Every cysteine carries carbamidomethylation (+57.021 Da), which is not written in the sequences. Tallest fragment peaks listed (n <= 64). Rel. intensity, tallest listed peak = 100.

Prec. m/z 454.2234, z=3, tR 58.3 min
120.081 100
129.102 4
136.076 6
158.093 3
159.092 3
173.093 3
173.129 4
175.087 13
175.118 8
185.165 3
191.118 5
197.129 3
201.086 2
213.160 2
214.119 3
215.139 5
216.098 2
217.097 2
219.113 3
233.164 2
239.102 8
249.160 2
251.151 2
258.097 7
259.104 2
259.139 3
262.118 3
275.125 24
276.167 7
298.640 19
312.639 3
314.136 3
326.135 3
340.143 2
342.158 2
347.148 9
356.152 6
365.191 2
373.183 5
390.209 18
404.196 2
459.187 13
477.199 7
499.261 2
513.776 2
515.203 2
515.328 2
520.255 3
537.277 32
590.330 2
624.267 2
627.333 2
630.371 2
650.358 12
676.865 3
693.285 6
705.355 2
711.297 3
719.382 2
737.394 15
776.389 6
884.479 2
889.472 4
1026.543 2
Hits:
  HHW[Oxidation]FSLFNTR	0.90
Formula: C64H85N19O15 | Monoisotopic mass: 1359.6473 Da | Bond coverage: 8 of 9 | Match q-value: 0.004 | Observed mass: 1359.648 Da | Residues the ladder does not order: none
Ion assignments: y1 at 175.118, y2 at 276.167, y3 at 390.209, y4 at 537.277, y5 at 650.358, y6 at 737.394, b2 at 275.125, b3 at 477.199, b3++ at 239.102, b4 at 624.267, b4++ at 312.639, b5 at 711.297, b5++ at 356.152, y1-NH3 at 158.093, y2-NH3 at 259.139, y3-NH3 at 373.183, y4-NH3 at 520.255, y6-H2O at 719.382, b3-H2O at 459.187, b5-H2O at 693.285, b5-H2O++ at 347.148, internal NT at 216.098, internal FN at 262.118, internal HW[Oxidation] at 340.143, Imm-F at 120.081, Imm-W at 159.092

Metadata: Proteins were cut into peptides with trypsin. Mass spectrometer: Q Exactive HF.